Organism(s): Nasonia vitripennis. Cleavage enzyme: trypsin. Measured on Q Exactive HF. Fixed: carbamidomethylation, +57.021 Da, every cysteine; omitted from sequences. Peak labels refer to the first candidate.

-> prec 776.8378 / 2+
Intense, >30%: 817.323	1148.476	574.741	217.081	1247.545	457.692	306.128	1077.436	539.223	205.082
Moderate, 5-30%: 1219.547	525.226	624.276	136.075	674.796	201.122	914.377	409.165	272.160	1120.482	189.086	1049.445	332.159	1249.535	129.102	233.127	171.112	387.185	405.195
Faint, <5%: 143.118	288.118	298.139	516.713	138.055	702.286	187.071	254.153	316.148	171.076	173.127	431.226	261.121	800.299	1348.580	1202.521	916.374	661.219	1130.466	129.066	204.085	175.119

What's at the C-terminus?
Alanine, written A.

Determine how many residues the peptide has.
Residues: 14.

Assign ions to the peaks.
205.082 → y2
306.128 → y3
405.195 → y4
817.323 → b7
409.165 → b7(2+)
914.377 → b8
457.692 → b8(2+)
1077.436 → b9
539.223 → b9(2+)
1148.476 → b10
574.741 → b10(2+)
1247.545 → b11
624.276 → b11(2+)
1348.580 → b12
674.796 → b12(2+)
187.071 → y2-18
288.118 → y3-18
387.185 → y4-18
800.299 → b7-17
1130.466 → b10-18
1049.445 → a9
1120.482 → a10
1219.547 → a11
143.118 → internal AV-28
171.112 → internal AV
173.127 → internal VT-28
189.086 → internal TD-28
201.122 → internal VT
217.081 → internal TD
233.127 → internal PY-28
261.121 → internal PY
272.160 → internal AVT
298.139 → internal VTD-18
316.148 → internal VTD
332.159 → internal PYA
431.226 → internal PYAV
661.219 → internal PSSNCD
136.075 → immonium Y

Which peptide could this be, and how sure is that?
RPSSNCDPYAVTDA
Estimated confidence: confident, 99%
Close rivals: n/a

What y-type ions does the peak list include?
y2, y3 and y4.

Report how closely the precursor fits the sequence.
Theoretical m/z = 776.8385, thus error = -0.9 ppm.